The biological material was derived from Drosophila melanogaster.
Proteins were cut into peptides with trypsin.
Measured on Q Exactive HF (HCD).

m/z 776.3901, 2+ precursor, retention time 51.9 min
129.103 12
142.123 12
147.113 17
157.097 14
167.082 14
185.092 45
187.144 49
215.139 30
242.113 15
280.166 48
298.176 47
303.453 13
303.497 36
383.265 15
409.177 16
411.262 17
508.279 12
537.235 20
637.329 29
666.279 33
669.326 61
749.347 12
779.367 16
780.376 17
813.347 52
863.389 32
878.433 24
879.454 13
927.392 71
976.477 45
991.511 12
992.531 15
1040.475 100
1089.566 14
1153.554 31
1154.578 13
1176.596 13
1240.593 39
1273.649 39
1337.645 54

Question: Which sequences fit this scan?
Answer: ITPSILNFEQM(ox)DK (0.99)

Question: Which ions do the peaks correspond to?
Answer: y1 = 147.113, y3 = 409.177, y4 = 537.235, y5 = 666.279, y6 = 813.347, y7 = 927.392, y8 = 1040.475, y9 = 1153.554, y10 = 1240.593, y11 = 1337.645, y11^2+ = 669.326, b2 = 215.139, y1-18 = 129.103, y6-64 = 749.347, y7-64 = 863.389, y8-64 = 976.477, y9-64 = 1089.566, y10-64 = 1176.596, y11-64 = 1273.649, y11-64^2+ = 637.329, a2 = 187.144, int. PS-28 = 157.097, int. PS-18 = 167.082, int. PS = 185.092, int. PSI-18 = 280.166, int. PSI = 298.176, int. PSIL = 411.262

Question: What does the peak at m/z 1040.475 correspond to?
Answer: The peak at m/z 1040.475 comes from y8, that is, the last 8 residues (LNFEQMDK), charge 1+.

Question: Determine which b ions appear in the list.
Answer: b2.

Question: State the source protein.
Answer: Phosphoserine aminotransferase (Psat, Q9VAN0), residues 217 to 229.